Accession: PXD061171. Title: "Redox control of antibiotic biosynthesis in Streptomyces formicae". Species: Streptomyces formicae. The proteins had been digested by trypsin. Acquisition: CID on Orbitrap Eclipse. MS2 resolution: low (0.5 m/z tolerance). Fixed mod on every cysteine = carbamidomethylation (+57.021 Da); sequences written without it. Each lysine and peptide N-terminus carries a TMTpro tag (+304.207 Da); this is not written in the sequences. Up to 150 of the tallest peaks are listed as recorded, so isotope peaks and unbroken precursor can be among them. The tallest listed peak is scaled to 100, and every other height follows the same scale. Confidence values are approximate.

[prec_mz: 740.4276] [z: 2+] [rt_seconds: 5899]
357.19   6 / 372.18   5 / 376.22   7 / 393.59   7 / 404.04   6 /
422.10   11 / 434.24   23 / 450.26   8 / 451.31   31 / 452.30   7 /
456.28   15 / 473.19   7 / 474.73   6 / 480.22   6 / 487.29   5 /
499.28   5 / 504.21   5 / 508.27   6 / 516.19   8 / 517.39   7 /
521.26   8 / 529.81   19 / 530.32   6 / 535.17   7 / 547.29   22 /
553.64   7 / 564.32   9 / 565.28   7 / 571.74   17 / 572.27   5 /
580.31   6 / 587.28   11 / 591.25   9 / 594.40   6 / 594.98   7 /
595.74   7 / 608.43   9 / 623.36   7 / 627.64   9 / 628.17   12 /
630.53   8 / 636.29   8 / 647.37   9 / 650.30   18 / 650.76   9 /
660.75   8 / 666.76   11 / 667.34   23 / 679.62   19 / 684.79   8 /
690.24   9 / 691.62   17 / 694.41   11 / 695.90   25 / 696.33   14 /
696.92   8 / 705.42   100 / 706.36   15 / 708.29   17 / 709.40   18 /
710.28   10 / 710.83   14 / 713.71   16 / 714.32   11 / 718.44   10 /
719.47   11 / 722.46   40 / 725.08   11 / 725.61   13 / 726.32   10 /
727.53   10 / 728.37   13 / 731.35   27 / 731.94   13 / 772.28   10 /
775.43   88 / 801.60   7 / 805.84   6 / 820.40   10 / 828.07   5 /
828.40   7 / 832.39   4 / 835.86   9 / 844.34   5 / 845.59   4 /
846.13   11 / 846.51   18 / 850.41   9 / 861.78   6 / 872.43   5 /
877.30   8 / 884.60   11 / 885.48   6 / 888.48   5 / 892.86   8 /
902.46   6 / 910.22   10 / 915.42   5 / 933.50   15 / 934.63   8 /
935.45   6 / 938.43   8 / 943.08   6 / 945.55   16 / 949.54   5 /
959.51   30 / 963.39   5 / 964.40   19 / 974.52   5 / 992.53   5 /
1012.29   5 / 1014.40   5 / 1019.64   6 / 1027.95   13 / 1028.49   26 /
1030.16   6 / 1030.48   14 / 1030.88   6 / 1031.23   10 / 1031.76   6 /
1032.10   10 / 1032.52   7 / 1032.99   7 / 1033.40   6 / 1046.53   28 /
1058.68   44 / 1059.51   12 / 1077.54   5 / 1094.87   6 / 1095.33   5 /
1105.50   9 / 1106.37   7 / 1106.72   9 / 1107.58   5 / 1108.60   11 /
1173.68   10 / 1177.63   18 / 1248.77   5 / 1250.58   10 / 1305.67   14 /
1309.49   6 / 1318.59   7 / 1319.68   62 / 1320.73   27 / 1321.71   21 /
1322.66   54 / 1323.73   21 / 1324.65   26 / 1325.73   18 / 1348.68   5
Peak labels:
  521.26 y4
  705.42 y6 +AL
  820.40 y7 +D
  933.50 y8 +L
  1046.53 y9 +L
  434.24 b1 +E
  547.29 b2 +L
  775.43 b4 +LD
  846.51 b5 +A
  959.51 b6 +L
  1177.63 b8 +FA
  1305.67 b9 +Q
  357.19 y3-NH3
  504.21 y4-NH3
  915.42 y8-H2O
  828.40 b5-H2O
  731.35 parent-H2O++
  706.36 y6 M+1
  934.63 y8 M+1
Sequence: ELLDALFAQR, confident
Modified residues: only the fixed ones | Monoisotopic mass: 1478.8418 Da | Precursor error: -0.8 ppm | Backbone bonds with an ion: 8 of 9 | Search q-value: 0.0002 | From protein: Cystathionine beta-synthase (KY5_3275c, A0A291Q9Y4) | Precursor neutral mass: 1478.841 Da